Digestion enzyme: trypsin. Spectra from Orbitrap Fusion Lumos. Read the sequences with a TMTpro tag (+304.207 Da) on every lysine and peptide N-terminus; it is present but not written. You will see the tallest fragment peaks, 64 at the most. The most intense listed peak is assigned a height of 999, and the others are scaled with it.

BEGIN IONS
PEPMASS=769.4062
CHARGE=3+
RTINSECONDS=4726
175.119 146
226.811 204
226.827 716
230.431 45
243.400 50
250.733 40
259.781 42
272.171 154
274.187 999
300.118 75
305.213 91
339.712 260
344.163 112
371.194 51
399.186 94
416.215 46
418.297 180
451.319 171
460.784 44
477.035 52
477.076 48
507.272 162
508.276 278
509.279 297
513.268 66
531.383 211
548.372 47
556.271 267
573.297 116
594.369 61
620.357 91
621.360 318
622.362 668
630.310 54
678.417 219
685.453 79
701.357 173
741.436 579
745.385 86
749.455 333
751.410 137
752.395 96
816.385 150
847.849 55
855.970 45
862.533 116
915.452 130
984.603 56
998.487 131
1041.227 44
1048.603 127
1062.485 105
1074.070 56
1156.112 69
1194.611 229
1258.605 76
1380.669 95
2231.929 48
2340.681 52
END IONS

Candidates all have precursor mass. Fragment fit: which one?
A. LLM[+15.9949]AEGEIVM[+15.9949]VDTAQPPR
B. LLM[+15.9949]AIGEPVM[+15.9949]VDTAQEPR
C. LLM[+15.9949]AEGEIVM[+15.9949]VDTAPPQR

B fits best. The b and y ion matches total 6 for A, 13 for B and 5 for C.

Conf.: 0.99
Assignments: b(4) at 749.455 | y(11)-CH4SO at 1194.611 | b(3) at 678.417 | b(2) at 531.383 | b(1) at 418.297 | y(6) at 701.357 | y(2) at 272.171 | y(7) at 816.385 | y(1) at 175.119 | y(9)-CH4SO at 998.487 | y(8) at 915.452 | b(7) at 1048.603 | b(5) at 862.533 | internal-PVM[+15.9949] at 344.163 | y(9) at 1062.485 | y(13)-CH4SO at 1380.669 | intact tag at 305.213 | b(4)-CH4SO at 685.453 | y(11) at 1258.605 | b(7)-CH4SO at 984.603 | y(17)+++ at 630.310 | internal-AIGE at 371.194